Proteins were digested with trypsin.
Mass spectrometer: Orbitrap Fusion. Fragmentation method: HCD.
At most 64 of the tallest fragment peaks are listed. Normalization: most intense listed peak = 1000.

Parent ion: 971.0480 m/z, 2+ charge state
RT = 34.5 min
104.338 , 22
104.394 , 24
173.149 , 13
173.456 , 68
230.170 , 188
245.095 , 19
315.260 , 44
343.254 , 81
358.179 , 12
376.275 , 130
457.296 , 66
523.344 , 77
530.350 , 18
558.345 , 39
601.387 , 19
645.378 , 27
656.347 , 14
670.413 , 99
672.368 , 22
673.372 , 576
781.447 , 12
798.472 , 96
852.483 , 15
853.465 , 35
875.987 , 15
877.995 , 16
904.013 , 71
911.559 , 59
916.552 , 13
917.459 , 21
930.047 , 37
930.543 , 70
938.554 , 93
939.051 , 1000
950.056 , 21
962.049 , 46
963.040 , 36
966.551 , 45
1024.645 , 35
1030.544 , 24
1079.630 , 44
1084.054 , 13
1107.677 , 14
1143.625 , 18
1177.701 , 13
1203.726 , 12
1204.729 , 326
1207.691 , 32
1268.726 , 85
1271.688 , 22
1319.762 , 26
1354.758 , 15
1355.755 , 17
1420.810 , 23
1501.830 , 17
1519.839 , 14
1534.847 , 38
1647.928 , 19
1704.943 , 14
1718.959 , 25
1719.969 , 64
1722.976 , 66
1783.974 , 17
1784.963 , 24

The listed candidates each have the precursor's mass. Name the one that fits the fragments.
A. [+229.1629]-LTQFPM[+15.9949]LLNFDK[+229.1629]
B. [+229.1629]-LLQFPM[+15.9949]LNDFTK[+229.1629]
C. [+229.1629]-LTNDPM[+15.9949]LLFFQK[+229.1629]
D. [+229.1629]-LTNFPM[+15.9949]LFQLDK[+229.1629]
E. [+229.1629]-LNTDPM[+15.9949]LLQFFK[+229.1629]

E, i.e. [+229.1629]-LNTDPM[+15.9949]LLQFFK[+229.1629].

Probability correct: 0.99
Fragment matches:
ion	m/z
tag ion	230.170
a1	315.260
b1	343.254
internal PM[+15.9949]L	358.179
y1	376.275
b2	457.296
y2	523.344
a3	530.350
b3	558.345
a4	645.378
b4-17	656.347
y3	670.413
b4	673.372
y4-17	781.447
y4	798.472
b6-64	853.465
y5	911.559
b6	917.459
prec-64^2	939.051
prec-18^2	962.049
b7-64	966.551
y6	1024.645
b7	1030.544
b8-64	1079.630
y7-64	1107.677
b8	1143.625
y8-64	1204.729
b9-64	1207.691
y8	1268.726
b9	1271.688
y9-64	1319.762
b10-64	1354.758
b10-64 isotope	1355.755
y10-64	1420.810
b11-64	1501.830
y11-64	1534.847